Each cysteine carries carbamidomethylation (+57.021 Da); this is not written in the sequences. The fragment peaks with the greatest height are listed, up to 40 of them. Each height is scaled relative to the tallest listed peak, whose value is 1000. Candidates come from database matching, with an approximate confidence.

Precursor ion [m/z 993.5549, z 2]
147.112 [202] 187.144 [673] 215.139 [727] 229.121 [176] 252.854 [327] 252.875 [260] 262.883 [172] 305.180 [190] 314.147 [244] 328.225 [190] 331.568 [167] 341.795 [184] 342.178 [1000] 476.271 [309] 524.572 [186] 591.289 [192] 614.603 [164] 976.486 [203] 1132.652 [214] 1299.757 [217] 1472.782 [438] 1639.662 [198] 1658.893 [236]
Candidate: TLLSVDDLVEQVVVTLDK, probable
Mods: none | Elemental formula: C88H152N20O31 | Calculated monoisotopic mass: 1985.0932 Da | Explained intensity: 40% | Cleavages seen: 5 of 17 | From protein: Sulfatase N-terminal domain-containing protein (NEMVEDRAFT_v1g80221, A7RFZ5) | Residues: 282-299 | Taxon: Nematostella vectensis | Measured neutral mass: 1985.095 Da
Annotated peaks:
- 147.112: y1
- 476.271: y4
- 1472.782: y13
- 1658.893: y15
- 215.139: b2
- 328.225: b3
- 187.144: a2

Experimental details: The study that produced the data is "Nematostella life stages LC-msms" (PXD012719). Derived from Nematostella vectensis. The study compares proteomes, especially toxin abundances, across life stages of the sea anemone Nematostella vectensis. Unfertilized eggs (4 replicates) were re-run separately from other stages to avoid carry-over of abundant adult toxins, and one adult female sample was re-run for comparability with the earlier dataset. Digestion was done with trypsin. Instrument: Q Exactive. Multiply charged fragments may be listed at their singly charged m/z, since the data were charge-deconvoluted.